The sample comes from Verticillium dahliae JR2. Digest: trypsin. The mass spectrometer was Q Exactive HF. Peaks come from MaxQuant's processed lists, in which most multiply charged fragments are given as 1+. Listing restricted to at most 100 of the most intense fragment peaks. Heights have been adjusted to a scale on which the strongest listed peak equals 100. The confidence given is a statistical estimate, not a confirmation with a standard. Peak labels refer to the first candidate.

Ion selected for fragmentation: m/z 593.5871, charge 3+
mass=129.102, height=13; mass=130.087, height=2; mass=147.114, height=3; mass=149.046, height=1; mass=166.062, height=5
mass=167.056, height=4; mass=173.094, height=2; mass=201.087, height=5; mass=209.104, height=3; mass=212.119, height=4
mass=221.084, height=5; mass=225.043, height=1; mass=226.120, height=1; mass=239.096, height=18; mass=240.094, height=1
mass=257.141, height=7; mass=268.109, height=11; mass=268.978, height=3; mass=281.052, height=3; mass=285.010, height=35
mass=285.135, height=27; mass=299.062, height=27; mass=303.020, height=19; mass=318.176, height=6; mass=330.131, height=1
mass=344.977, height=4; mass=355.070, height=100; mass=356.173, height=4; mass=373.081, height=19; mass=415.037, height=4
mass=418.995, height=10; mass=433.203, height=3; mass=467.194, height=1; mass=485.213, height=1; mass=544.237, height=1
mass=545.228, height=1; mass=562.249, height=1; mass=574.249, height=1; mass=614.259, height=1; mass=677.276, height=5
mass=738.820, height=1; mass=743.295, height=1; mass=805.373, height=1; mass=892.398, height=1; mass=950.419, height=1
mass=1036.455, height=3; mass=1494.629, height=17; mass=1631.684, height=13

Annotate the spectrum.
y(1) 147.114 | y(3) 318.176 | y(4) 433.203 | y(5) 562.249 | y(6) 677.276 | y(7) 805.373 | y(8) 892.398 | y(10) 1036.455 | y(14) 1494.629 | y(15) 1631.684 | b(2) 285.135 | b(3) 356.173 | b(4) 485.213 | b(5) 614.259 | b(6) 743.295 | y(1)-H2O 129.102 | y(1)-NH3 130.087 | y(5)-H2O 544.237 | y(5)-NH3 545.228 | y(6)-H2O^2 330.131 | y(11)-H2O^2 574.249 | y(14)-H2O^2 738.820 | a(2) 257.141 | HAEE internal 467.194

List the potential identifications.
FHAEEEGSSKDEN[+0.9840]GNK (0.98)